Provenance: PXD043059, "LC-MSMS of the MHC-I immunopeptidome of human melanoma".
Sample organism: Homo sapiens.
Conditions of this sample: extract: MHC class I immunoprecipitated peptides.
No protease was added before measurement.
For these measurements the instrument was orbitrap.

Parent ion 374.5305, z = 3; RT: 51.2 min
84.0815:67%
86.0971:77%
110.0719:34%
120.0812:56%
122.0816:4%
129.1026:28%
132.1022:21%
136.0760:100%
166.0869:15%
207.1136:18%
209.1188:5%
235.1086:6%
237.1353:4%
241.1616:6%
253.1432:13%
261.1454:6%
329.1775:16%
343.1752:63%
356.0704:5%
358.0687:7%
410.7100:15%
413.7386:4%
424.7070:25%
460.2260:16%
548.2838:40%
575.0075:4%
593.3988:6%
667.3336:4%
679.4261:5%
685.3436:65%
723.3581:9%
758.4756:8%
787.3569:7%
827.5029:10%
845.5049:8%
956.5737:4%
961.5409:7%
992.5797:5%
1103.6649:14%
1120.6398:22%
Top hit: RYIDHYAAI
Est. probability: 99%
Modified residues: none | Precursor mass error: +2.8 ppm | Bonds covered: 5 of 8 | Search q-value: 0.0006 | Protein: F-box only protein 3 (FBXO3, Q9UK99) | Protein's organism: Homo sapiens | Precursor neutral mass: 1120.570 Da
Ions assigned: 86.10 [immonium L/I], 110.07 [immonium H], 132.10 [y1], 136.08 [immonium Y], 207.11 [internal YA-CO], 235.11 [internal YA], 343.18 [b5 2+], 424.71 [b6 2+], 460.23 [b7 2+], 548.28 [b4], 667.33 [b5-H2O], 685.34 [b5]